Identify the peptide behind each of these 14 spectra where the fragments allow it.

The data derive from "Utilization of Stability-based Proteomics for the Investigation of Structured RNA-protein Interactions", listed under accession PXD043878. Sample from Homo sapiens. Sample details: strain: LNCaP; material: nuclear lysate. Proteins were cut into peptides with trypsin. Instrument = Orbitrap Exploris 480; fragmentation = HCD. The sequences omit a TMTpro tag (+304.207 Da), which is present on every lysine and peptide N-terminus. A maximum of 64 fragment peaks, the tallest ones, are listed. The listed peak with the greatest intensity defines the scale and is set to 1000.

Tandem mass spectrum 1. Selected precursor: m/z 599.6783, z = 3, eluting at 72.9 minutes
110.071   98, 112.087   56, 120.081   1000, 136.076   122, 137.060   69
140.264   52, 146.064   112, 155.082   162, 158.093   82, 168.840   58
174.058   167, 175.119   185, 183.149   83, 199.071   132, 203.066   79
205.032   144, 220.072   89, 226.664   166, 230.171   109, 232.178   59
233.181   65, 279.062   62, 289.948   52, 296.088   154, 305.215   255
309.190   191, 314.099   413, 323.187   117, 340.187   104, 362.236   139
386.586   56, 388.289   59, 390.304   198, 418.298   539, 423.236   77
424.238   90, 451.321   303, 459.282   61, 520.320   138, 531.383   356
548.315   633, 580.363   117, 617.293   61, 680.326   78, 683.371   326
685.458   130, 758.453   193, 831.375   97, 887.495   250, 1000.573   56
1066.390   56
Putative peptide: GWPLELLCEK isolated at M+1 0.90 / GWPLELICEK isolated at M+1 0.10
I/L variants: identical fragment masses.
Elemental formula: C71[13C]14H136N14[15N]4O21S; Calculated mass: 1795.0199 Da; Matched intensity: 30%
Ion assignments (best match):
ion	m/z
y1	451.321
y2	580.363
y3	683.371
b1	362.236
b2	548.315
b4	758.453
b5	887.495
b6	1000.573
a2	520.320
int. PLE	340.187
cleaved tag	305.215

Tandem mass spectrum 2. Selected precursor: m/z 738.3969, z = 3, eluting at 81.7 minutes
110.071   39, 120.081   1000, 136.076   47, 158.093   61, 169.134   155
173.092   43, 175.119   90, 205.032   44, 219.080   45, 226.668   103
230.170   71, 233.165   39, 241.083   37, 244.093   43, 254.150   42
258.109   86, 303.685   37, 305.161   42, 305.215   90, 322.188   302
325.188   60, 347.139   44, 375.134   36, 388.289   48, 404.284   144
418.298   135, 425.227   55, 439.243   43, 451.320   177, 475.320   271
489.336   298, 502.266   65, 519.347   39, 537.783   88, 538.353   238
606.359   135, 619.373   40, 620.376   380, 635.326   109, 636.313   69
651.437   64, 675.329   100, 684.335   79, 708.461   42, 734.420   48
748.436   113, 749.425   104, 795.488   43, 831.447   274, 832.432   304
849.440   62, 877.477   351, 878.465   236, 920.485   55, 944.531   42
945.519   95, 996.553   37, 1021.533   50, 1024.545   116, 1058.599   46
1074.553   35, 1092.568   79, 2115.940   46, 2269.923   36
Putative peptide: LAMQEFMILPVGAAN(deam)FR 0.90
Elemental formula: C95[13C]7H162N22[15N]2O26S2; Calculated mass: 2212.1709 Da; Matched intensity: 51%; From protein: Alpha-enolase (ENO1, P06733); Protein's organism: Homo sapiens
Ion assignments:
ion	m/z
y1	175.119
y2	322.188
y6	636.313
y8	832.432
y9	945.519
y10	1058.599
b1	418.298
b2	489.336
b3	620.376
b4	748.436
b5	877.477
b6	1024.545
y1-NH3	158.093
y2-NH3	305.161
a6	996.553
int. PVG	254.150
int. QE	258.109
int. PVGA	325.188
immonium F	120.081
cleaved tag	305.215

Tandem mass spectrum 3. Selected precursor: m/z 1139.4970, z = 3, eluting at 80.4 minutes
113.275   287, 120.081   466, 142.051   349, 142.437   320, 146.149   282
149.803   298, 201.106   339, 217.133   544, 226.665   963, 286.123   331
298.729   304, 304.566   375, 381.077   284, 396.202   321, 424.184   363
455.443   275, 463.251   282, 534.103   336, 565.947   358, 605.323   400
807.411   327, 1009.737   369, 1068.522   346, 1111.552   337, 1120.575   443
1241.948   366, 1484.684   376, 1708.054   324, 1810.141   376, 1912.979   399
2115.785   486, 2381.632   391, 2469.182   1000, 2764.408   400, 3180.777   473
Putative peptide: NGEEGM(ox)DIDDPFSGFPMGMGGFTNVNFGR isolated at M+1 0.55 / another sequence or form 0.45
Ion assignments:
ion	m/z
y7	807.411
y10	1068.522
y14	1484.684
b3	605.323
immonium F	120.081

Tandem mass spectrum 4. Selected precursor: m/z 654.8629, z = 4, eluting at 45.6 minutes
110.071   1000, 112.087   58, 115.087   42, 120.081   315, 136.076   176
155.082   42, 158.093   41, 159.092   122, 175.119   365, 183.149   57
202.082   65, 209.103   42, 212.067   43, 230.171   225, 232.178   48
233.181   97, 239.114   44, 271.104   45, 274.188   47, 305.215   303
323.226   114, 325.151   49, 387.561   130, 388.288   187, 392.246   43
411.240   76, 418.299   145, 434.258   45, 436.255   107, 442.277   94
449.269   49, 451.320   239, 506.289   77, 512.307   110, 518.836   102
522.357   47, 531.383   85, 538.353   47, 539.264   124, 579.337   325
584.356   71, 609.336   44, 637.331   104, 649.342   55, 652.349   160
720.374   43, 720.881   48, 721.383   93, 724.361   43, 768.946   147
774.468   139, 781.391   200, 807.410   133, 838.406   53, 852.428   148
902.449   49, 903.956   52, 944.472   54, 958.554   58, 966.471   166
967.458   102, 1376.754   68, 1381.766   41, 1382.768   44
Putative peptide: MCLEANIPLEKADHPAVR isolated at M+1 0.98
Elemental formula: C102[13C]14H193N27[15N]4O32S2; Calculated mass: 2614.4220 Da; Matched intensity: 45%; From protein: CGG triplet repeat-binding protein 1 (CGGBP1, Q9UFW8); Protein's organism: Homo sapiens
Ion assignments:
ion	m/z
y1	175.119
y2	274.188
y4	442.277
y5	579.337
y11 2+	768.946
b1	436.255
b2	539.264
b3	652.349
b4	781.391
b5	852.428
b6	966.471
y1-NH3	158.093
int. PLEKAD	958.554
immonium H	110.071
immonium R-NH3	112.087
cleaved tag	305.215

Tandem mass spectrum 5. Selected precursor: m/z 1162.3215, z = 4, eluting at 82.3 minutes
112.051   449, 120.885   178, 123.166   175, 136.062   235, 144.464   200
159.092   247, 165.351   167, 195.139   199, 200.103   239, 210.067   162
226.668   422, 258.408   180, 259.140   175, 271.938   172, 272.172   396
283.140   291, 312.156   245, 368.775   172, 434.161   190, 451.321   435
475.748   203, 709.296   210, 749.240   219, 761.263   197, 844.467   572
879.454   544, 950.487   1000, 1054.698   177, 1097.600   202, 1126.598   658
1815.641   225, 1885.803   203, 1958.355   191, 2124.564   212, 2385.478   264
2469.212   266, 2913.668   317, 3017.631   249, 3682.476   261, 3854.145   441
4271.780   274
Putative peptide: TGTWEAPVDSSTSGLEQDVAQLNIAEQNWSPGQPSFLQPR isolated at M+1 0.30 / TGTWEAPVDSSTSGLEQDVAQLNIAEQN(deam)WSPGQPSFLQPR 0.10 / TGTWEAPVDSSTSGLEQDVAQLN(deam)IAEQNWSPGQPSFLQPR 0.10 / another sequence or form 0.50
A deamidated peptide is hard to tell from a heavier isotope of the unmodified one.
Ion assignments (best match):
ion	m/z
y2	272.172
y7	844.467
y10	1126.598
b5	879.454
b6	950.487
int. PGQ	283.140
int. PVD	312.156
immonium W	159.092

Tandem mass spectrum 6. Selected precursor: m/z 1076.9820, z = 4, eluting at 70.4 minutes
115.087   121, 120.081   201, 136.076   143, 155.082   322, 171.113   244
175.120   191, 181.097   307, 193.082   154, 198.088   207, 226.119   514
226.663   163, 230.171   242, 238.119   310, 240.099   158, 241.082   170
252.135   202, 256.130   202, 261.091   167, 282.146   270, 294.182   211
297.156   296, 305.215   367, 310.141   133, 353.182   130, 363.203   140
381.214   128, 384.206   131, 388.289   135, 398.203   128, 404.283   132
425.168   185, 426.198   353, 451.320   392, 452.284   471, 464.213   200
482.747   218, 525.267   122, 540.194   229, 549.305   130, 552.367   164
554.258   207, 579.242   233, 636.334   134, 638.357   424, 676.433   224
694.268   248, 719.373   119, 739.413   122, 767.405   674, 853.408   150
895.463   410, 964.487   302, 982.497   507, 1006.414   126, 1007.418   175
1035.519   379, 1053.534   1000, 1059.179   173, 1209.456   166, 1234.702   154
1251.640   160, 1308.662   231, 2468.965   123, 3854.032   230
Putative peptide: FWEQSAPTGPPVSTPGPPDDDEEEGAPTTPQAEGAMESS isolated at M+2 0.90
Elemental formula: C178[13C]7H273N43[15N]2O71S; Calculated mass: 4301.9031 Da; Matched intensity: 63%; From protein: Zinc finger and BTB domain-containing protein 7B (ZBTB7B, O15156); Protein's organism: Homo sapiens
Ion assignments:
ion	m/z
y2	193.082
y10	1006.414
b1	452.284
b2	638.357
b3	767.405
b4	895.463
b5	982.497
b6	1053.534
b8	1251.640
b9	1308.662
b5-H2O	964.487
b6-H2O	1035.519
a3	739.413
int. GAP	226.119
int. SAP-H2O	238.119
int. GPP	252.135
int. SAP	256.130
int. PPV	294.182
int. PQA	297.156
int. PPD	310.141
int. PTGP	353.182
int. PPVS	381.214
int. TPQA	398.203
int. PPDD	425.168
int. PQAE	426.198
int. PGPPD	464.213
int. PTTPQ	525.267
int. PPDDD	540.194
int. PTGPPV	549.305
int. PQAEGA	554.258
int. PGPPDD	579.242
immonium F	120.081
cleaved tag	305.215
y10 iso1	1007.418

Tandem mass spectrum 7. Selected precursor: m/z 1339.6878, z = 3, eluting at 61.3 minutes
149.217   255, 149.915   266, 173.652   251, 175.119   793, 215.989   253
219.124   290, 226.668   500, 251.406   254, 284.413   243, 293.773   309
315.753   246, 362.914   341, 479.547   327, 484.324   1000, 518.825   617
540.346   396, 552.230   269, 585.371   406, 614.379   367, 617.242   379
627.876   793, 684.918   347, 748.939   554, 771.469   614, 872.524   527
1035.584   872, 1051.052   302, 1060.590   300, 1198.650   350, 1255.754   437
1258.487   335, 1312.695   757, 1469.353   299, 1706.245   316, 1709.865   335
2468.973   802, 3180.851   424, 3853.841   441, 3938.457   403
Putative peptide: GKNQAFIEMNTEEAANTM(ox)VNYYTSVTPVLR isolated at M+1 0.75 / GKNQAFIEM(ox)NTEEAANTMVNYYTSVTPVLR isolated at M+1 0.05 / GKNQAFIEMNTEEAAN(deam)TM(ox)VNYYTSVTPVLR 0.05
From protein: Polypyrimidine tract-binding protein 1 (PTBP1, P26599); Protein's organism: Homo sapiens
Ion assignments (best match):
ion	m/z
y1	175.119
y4	484.324
y5	585.371
y7	771.469
y8	872.524
y9	1035.584
y10	1198.650
y11	1312.695
b4 2+	518.825
b6 2+	627.876
b8 2+	748.939
b13 2+	1051.052

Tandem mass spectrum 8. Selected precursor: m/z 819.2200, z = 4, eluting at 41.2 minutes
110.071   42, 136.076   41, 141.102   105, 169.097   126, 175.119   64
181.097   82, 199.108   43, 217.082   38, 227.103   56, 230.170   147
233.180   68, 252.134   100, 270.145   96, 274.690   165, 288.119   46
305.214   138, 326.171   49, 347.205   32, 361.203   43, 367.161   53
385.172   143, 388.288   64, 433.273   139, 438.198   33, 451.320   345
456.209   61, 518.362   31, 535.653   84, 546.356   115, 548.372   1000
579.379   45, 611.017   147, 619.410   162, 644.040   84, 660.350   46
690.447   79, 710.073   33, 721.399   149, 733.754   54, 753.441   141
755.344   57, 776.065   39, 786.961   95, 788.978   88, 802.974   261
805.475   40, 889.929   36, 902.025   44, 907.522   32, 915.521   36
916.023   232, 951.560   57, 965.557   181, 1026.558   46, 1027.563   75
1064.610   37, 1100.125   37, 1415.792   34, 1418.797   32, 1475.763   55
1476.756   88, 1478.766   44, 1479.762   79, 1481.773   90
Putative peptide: RMEPPASKVPEVPTAPATDAAPK isolated at M+1 0.99
Elemental formula: C127[13C]21H245N31[15N]6O42S; Calculated mass: 3271.8420 Da; Matched intensity: 69%; From protein: Septin-9 (SEPTIN9, Q9UHD8); Protein's organism: Homo sapiens
Ion assignments:
ion	m/z
y1	451.320
y2	548.372
y2 2+	274.690
y3	619.410
y4	690.447
y5	805.475
b3	721.399
b3 2+	361.203
b8 2+	753.441
b9 2+	802.974
b9 3+	535.653
b11 2+	916.023
b11 3+	611.017
b12 2+	965.557
b12 3+	644.040
b14 2+	1064.610
b14 3+	710.073
b15 2+	1100.125
b15 3+	733.754
int. PA-CO	141.102
int. PA	169.097
int. PT-H2O	181.097
int. PT	199.108
int. TD	217.082
int. EP	227.103
int. PTA-H2O	252.134
int. PTA	270.145
int. ATD	288.119
int. VPE	326.171
int. PATD	385.172
int. PATDA	456.209
cleaved tag	305.214

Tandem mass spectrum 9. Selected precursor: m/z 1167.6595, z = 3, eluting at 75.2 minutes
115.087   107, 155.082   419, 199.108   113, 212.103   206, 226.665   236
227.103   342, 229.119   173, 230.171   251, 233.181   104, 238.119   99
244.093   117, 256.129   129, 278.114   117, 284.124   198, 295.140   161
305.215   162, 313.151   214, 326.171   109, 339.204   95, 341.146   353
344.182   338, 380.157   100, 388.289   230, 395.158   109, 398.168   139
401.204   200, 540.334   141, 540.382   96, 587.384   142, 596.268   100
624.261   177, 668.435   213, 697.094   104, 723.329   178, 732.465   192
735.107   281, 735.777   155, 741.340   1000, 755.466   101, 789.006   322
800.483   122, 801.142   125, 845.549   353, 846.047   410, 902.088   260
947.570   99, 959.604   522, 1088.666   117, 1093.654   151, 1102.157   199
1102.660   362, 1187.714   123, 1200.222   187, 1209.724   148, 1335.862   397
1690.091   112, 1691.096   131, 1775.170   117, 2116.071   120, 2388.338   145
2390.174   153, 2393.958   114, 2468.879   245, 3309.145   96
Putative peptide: RITKLDQILLN(deam)GNNITMLVPGGEGPEV 0.90
Elemental formula: C142[13C]14H264N36[15N]4O47S; Calculated mass: 3499.9569 Da; Matched intensity: 54%; From protein: U6 snRNA-associated Sm-like protein LSm5 (LSM5, Q9Y4Y9); Protein's organism: Homo sapiens
Ion assignments:
ion	m/z
y3	344.182
y4	401.204
y8	741.340
b6	1335.862
b6 2+	668.435
b7 2+	732.465
b8 2+	789.006
b9	1690.091
b9 2+	845.549
b10 2+	902.088
b11 2+	959.604
b14 2+	1102.157
y2-H2O	229.119
y3-H2O	326.171
y8-H2O	723.329
b14-NH3 2+	1093.654
b16-H2O 2+	1200.222
int. PGG	212.103
int. GGE	244.093
int. EGP	284.124
int. PGGE	341.146
int. PGGEG	398.168
cleaved tag	305.215
b9 2+ iso1	846.047
b14 2+ iso1	1102.660
b9 iso1	1691.096

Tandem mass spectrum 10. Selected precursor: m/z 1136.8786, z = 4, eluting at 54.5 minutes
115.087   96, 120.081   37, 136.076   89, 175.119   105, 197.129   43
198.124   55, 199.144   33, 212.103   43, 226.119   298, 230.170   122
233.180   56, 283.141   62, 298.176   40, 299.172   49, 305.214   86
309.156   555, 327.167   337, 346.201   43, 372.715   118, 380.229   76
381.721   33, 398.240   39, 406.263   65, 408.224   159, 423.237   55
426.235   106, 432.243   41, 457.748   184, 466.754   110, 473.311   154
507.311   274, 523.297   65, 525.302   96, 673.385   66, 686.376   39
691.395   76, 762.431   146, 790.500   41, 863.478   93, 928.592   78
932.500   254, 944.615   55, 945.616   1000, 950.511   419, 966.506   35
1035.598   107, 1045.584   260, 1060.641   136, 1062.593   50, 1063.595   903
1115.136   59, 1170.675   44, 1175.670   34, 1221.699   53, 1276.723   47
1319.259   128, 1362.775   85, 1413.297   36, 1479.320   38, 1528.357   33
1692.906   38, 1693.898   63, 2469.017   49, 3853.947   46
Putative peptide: TTPSATSLPQTVVMTSPVTLTSQTTKTDDPQLKR isolated at M+1 0.85 / TTPSATSLPQ(deam)TVVMTSPVTLTSQTTKTDDPQLKR 0.10
A deamidated peptide is hard to tell from a heavier isotope of the unmodified one.
Elemental formula: C178[13C]21H339N45[15N]6O65S; Calculated mass: 4542.5036 Da; Matched intensity: 75%; From protein: Cyclic AMP-dependent transcription factor ATF-1 (ATF1, P18846); Protein's organism: Homo sapiens
Ion assignments (best match):
ion	m/z
y1	175.119
y5	945.616
y5 2+	473.311
y6	1060.641
y7	1175.670
y8	1276.723
y15 2+	1170.675
y18 2+	1319.259
y19 2+	1362.775
y20 2+	1413.297
y22 2+	1528.357
b1	406.263
b2	507.311
b4	691.395
b5	762.431
b6	863.478
b7	950.511
b8	1063.595
y5-NH3	928.592
b4-H2O	673.385
b7-H2O	932.500
b8-H2O	1045.584
a8	1035.598
int. PV	197.129
int. PQ-CO	198.124
int. VV	199.144
int. PQ	226.119
int. SLP	298.176
int. PQT-H2O	309.156
int. PQT	327.167
int. SLPQ	426.235
int. PQTVV	525.302
cleaved tag	305.214

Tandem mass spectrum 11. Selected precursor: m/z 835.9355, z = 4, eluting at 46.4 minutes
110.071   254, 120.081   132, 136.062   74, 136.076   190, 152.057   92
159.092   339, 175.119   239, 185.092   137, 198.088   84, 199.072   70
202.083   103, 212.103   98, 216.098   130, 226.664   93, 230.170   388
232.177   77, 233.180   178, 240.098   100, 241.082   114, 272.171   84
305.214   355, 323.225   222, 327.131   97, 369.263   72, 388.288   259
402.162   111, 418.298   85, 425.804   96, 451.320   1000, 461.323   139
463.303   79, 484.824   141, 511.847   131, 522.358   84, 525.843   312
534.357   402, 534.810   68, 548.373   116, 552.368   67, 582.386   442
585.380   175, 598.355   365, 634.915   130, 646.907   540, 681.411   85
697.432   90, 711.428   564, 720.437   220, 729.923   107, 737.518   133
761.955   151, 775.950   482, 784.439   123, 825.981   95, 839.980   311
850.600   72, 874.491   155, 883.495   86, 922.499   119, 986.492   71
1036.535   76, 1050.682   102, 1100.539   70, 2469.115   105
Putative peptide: KIAELEEEQSQGSTTNSDWM(ox)K isolated at M+1 0.95
Elemental formula: C124[13C]21H234N30[15N]6O50S; Calculated mass: 3338.7122 Da; Matched intensity: 60%; From protein: Microtubule-associated protein 1B (MAP1B, P46821); Protein's organism: Homo sapiens
Ion assignments:
ion	m/z
y1	451.320
y2	598.355
y3	784.439
y5	986.492
y6	1100.539
b1	737.518
b1 2+	369.263
b2	850.600
b2 2+	425.804
b3 2+	461.323
b4	1050.682
b4 2+	525.843
b5 2+	582.386
b6 2+	646.907
b7 2+	711.428
b8 2+	775.950
b9 2+	839.980
b10 2+	883.495
y2-CH4SO	534.357
y3-CH4SO	720.437
y5-CH4SO	922.499
y6-CH4SO	1036.535
b10-H2O 2+	874.491
int. QS-H2O	198.088
int. NS	202.083
int. QS	216.098
immonium W	159.092
cleaved tag	305.214

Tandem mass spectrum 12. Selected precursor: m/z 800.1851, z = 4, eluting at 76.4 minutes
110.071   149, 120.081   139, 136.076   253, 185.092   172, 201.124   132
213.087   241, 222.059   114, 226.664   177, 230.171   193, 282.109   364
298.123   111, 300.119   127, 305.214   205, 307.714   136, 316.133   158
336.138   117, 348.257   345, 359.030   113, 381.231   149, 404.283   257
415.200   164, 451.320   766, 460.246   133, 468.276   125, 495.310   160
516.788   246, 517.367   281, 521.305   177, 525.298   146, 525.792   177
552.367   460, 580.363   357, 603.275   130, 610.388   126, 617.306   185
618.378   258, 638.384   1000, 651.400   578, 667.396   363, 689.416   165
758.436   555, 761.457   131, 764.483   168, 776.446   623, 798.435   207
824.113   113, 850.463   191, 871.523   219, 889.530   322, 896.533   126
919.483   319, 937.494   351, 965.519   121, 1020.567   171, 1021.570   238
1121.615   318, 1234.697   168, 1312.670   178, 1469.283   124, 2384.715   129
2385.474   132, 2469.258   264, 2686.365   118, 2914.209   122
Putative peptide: VVDASIMPSMVSGNLNAPTIMIAEK isolated at M+1 0.60 / VVDASIMPSMVSGNLN(deam)APTIMIAEK 0.15 / VVDASIMPSMVSGN(deam)LNAPTIMIAEK 0.10
A deamidated peptide is hard to tell from a heavier isotope of the unmodified one.
From protein: Choline dehydrogenase, mitochondrial (CHDH, Q8NE62); Protein's organism: Homo sapiens
Ion assignments (best match):
ion	m/z
y1	451.320
y2	580.363
y3	651.400
y4	764.483
b1	404.283
b3	618.378
b4	689.416
b5	776.446
b6	889.530
b7	1020.567
b5-H2O	758.436
b6-H2O	871.523
int. MPS-H2O	298.123
int. MPS	316.133
int. PSMV	415.200
cleaved tag	305.214
b7 iso1	1021.570

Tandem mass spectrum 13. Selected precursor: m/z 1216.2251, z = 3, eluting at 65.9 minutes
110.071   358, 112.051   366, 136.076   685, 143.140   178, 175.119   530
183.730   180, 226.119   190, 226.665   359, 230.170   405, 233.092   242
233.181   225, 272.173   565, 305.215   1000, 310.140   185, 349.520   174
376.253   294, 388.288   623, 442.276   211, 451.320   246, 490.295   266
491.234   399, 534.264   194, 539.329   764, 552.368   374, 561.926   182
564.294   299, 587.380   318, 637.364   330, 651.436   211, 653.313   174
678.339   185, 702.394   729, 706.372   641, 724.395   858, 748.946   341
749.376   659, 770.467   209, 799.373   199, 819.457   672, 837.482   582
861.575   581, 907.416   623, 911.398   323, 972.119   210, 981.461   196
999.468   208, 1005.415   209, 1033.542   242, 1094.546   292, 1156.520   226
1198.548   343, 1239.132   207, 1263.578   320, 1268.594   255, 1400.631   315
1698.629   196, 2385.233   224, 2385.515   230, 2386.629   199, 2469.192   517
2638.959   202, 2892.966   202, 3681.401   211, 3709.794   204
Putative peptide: SNDGAYSLVLAGGYEDDVDHGNFFTYTGSGGR isolated at M+1 0.60 / another sequence or form 0.40
Ion assignments:
ion	m/z
y1	175.119
y6	534.264
y12	1263.578
y13	1400.631
b4	678.339
b5	749.376
b7	999.468
b7-H2O	981.461
b8-H2O	1094.546
immonium H	110.071
immonium Y	136.076
cleaved tag	305.215

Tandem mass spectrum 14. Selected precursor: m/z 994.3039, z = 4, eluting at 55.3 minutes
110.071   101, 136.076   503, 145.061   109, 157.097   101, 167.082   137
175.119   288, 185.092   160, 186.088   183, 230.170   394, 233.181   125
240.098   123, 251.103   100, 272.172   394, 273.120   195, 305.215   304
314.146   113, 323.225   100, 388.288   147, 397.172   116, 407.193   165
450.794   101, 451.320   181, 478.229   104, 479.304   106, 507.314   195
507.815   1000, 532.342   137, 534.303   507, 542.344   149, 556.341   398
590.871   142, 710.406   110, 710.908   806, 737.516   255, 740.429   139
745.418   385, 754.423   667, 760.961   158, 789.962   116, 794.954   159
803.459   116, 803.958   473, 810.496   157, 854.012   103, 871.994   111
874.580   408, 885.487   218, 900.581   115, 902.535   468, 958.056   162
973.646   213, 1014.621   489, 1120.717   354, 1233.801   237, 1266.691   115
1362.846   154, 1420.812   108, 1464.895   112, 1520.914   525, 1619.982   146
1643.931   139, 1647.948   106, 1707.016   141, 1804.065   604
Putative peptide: KYGGPPPDSVYSGQQPSVGTEIFVGKIPR isolated at M+1 0.90
Elemental formula: C163[13C]21H289N39[15N]6O51; Calculated mass: 3972.1931 Da; Matched intensity: 78%; From protein: Heterogeneous nuclear ribonucleoprotein Q (SYNCRIP, O60506); Protein's organism: Homo sapiens
Ion assignments:
ion	m/z
y1	175.119
y2	272.172
y5	874.580
y6	973.646
y7	1120.717
y8	1233.801
y9	1362.846
y11	1520.914
y11 2+	760.961
y12	1619.982
y12 2+	810.496
y13	1707.016
y13 2+	854.012
y14	1804.065
y14 2+	902.535
b1	737.516
b2	900.581
b2 2+	450.794
b3 2+	479.304
b4	1014.621
b4 2+	507.815
b5 2+	556.341
b8	1420.812
b8 2+	710.908
b9 2+	754.423
b10 2+	803.958
b11 2+	885.487
y15-NH3 2+	958.056
b9-H2O 2+	745.418
b10-H2O 2+	794.954
int. SG	145.061
int. VG	157.097
int. PS-H2O	167.082
int. PS	185.092
int. GQ	186.088
int. YS	251.103
int. SGQ	273.120
int. GQQ	314.146
int. PPDS	397.172
int. PPPD	407.193
immonium Y	136.076
cleaved tag	305.215